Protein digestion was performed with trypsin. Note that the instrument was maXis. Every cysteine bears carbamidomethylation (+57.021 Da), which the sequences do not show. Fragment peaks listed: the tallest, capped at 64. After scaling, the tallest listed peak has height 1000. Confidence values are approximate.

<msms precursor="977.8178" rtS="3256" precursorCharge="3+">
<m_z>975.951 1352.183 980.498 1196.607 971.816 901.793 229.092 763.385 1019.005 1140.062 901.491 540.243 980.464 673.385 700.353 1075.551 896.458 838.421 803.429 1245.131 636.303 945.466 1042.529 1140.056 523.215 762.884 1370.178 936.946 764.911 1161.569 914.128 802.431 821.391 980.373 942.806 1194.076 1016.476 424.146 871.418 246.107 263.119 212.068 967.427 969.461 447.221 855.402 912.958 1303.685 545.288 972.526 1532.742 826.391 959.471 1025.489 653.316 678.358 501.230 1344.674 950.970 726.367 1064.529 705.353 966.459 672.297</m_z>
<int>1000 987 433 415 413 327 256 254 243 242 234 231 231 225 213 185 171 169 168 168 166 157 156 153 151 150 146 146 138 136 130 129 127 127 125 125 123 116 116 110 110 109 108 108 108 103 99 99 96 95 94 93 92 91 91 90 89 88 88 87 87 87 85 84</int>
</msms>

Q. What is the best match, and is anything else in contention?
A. NNPDVLELFNTM[Oxidation]KPNESAVEKPLAASS (99%)

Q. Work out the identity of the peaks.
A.
545.288 y6
673.385 y7
802.431 y8
901.491 y9
972.526 y10
700.353 y14^2+
945.466 y18^2+
1019.005 y19^2+
1075.551 y20^2+
1140.062 y21^2+
1196.607 y22^2+
1352.183 y25^2+
901.793 y25^3+
229.092 b2
540.243 b5
653.316 b6
1042.529 b9
1532.742 b13
936.946 b16^2+
980.464 b17^2+
1194.076 b21^2+
1370.178 b25^2+
246.107 y3-H2O
212.068 b2-NH3
424.146 b4-NH3
523.215 b5-NH3
636.303 b6-NH3
1025.489 b9-NH3
971.816 prec-H2O^3+